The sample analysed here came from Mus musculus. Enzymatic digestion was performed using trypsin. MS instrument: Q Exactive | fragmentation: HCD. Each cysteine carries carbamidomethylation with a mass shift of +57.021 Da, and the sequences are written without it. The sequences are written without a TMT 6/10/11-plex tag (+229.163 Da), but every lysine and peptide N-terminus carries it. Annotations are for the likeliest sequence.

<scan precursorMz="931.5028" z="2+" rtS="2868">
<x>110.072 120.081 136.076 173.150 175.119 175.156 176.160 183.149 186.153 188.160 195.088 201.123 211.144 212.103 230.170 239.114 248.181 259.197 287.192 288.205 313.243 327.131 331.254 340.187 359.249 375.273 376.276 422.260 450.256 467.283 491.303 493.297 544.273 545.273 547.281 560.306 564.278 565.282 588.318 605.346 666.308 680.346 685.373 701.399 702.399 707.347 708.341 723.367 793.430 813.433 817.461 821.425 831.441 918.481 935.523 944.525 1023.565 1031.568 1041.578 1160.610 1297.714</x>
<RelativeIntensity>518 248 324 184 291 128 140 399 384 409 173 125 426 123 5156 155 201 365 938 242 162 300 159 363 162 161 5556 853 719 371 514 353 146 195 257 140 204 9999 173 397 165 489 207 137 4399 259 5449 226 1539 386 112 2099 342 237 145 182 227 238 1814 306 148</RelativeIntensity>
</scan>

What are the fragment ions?
Imm-Y at 136.076; int. IP-CO at 183.149; int. IP at 211.144; int. PN at 212.103; cleaved tag at 230.170; a1 at 259.197; b1 at 287.192; int. PND at 327.131; int. PLE at 340.187; y1-NH3 at 359.249; y1 at 376.276; a2 at 422.260; b2 at 450.256; int. E[+14.0157]IPL at 467.283; y2 at 491.303; b3 at 565.282; y3-NH3 at 588.318; y3 at 605.346; int. PLEPND at 666.308; a4 at 680.346; y4-NH3 at 685.373; y4 at 702.399; b4 at 708.341; a5 at 793.430; y5-H2O at 813.433; b5 at 821.425; y5 at 831.441; b6 at 918.481; y6 at 944.525; y7-H2O at 1023.565; b7 at 1031.568; y7 at 1041.578; b8 at 1160.610; y9 at 1297.714

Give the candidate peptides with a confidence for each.
GYDE[+14.0157]IPLEPNDK - fairly confident

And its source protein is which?
Titin (Ttn, A2ASS6), residues 13130 to 13141.

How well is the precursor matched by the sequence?
The theoretical m/z is 931.5010, which gives an error of +1.9 ppm.

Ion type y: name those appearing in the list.
y1, y2, y3, y4, y5, y6, y7 and y9.